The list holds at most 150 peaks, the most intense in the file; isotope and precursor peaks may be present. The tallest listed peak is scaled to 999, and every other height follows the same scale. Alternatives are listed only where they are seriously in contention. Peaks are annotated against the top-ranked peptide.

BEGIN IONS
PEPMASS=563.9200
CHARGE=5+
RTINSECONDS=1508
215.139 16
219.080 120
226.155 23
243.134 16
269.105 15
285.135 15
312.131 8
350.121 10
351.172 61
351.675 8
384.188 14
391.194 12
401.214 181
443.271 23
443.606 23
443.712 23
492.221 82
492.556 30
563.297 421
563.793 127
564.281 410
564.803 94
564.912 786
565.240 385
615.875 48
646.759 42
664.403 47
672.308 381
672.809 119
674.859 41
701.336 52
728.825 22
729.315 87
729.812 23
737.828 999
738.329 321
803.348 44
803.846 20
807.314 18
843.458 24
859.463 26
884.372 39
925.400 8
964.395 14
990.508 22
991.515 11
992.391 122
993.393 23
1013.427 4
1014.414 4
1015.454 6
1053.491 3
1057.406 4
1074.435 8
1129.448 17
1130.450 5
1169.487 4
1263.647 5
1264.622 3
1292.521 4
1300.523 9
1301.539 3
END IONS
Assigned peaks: y11^2 (615.875); y12^2 (664.403); y12^3 (443.271); b3 (312.131); b10 (925.400); b11 (1053.491); b12^3 (384.188); b13 (1263.647); y2-18 (226.155); b6-18^2 (269.105); y12^3+i (443.606)
Likeliest peptide: SSHAGDVAAEKPIPKPPPAKPSRPRPK
Conf.: tentative
Looks chimeric with: SMMGDREGQHYPER (3+), giving b2 (219.080); b3 (350.121); y3 (401.214); y4 (564.281); y5 (701.336); b7 (807.314); b9 (992.391); y8 (1015.454); b10 (1129.448); b11 (1292.521)

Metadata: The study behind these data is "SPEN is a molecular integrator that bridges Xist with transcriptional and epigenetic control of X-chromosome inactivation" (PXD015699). Sampled organism(s): Mus musculus. Sample details: material: nuclear extract; extract: GFP-trap immunoprecipitate. Protease: trypsin. Instrument used: Q Exactive HF-X. Fragmentation used: HCD.